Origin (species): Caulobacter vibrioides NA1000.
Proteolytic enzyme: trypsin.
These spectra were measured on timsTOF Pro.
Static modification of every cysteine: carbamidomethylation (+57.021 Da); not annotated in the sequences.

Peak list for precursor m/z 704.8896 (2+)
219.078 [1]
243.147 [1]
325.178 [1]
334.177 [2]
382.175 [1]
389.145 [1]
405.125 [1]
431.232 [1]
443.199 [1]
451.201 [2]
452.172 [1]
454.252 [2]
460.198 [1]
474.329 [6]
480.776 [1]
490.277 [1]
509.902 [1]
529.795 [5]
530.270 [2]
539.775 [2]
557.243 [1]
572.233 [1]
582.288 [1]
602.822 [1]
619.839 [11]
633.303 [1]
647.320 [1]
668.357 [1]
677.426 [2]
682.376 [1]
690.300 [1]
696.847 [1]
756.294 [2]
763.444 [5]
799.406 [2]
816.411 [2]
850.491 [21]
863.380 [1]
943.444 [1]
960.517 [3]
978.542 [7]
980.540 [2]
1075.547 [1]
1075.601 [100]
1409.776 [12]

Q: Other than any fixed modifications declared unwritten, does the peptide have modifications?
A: Nope.

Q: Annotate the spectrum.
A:
| m/z | ion |
|---|---|
| 474.329 | y4+ |
| 763.444 | y7+ +STT |
| 850.491 | y8+ +S |
| 978.542 | y9+ +Q |
| 1075.601 | y10+ +P |
| 619.839 | y11++ +Y |
| 334.177 | b3+ +LGY |
| 431.232 | b4+ +P |
| 480.776 | y9-H2O++ |
| 529.795 | y10-NH3++ |

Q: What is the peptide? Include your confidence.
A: LGYPQSSTTTLLK (0.99)

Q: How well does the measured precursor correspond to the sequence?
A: The m/z calculates to 704.8877, so the error is +2.6 ppm.

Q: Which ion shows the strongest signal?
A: The peak at m/z 1075.601 is assigned to y10+, which represents the last 10 residues (PQSSTTTLLK), charge 1+.